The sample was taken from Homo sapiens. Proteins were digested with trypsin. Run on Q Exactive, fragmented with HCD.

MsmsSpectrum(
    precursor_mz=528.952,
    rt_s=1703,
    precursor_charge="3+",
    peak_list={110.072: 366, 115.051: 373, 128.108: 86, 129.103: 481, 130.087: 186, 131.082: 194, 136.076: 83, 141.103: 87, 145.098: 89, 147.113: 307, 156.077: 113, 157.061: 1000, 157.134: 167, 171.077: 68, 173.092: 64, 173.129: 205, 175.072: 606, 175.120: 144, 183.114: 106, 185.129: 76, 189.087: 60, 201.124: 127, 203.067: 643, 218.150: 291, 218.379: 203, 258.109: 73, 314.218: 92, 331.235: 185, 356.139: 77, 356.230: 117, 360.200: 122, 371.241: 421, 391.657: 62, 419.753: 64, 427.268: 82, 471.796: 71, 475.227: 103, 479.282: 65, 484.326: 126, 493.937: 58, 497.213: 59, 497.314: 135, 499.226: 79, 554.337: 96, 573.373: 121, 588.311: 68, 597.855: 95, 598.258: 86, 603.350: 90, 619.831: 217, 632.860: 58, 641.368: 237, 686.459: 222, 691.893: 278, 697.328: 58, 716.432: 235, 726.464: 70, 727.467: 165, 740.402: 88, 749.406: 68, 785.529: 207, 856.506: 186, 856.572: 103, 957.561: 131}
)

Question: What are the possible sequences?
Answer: SDTSSNHAVLK[GG]LAK [0.99]

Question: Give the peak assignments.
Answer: imm. H (110.07), y1-H2O (129.10), y1-NH3 (130.09), y1 (147.11), internal LA-CO (157.13), internal TS-H2O (171.08), a2 (175.07), internal LA (185.13), internal TS (189.09), y2-NH3 (201.12), b2 (203.07), y2 (218.15), y3 (331.24), b7-H2O++ (356.14), internal LK[GG] (356.23), b8-H2O++ (391.66), internal K[GG]LA (427.27), y8++ (497.31), y9++ (554.34), y4 (573.37), y10++ (597.86), y11-NH3++ (632.86), y11++ (641.37), y5 (686.46), y12++ (691.89), y13-H2O++ (740.40), y13++ (749.41), y6 (785.53)

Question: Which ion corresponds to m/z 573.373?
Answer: m/z: 573.373 | Ion: y4 | Description: the last 4 residues (KLAK), charge 1+

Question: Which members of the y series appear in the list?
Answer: y1, y2, y3, y4, y5, y6, y8, y9, y10, y11, y12 and y13.

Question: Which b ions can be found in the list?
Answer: b2.